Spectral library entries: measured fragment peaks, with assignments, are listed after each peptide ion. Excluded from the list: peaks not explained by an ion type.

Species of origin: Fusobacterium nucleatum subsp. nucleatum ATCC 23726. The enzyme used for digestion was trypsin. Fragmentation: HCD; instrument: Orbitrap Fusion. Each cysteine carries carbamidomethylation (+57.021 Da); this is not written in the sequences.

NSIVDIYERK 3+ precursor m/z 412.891
129.1024 / 266 <y1-H2O>
130.0864 / 120 <y1-NH3>
136.0758 / 536 <imm Y>
147.1130 / 145 <y1>
174.0876 / 151 <a2>
286.1880 / 121 <y2-NH3>
303.2146 / 176 <y2>
354.7065 / 112 <y5++>
432.2575 / 311 <y3>
595.3213 / 999 <y4>
708.4055 / 420 <y5>
823.4324 / 549 <y6>
922.5009 / 145 <y7>
Conf.: confident, 99%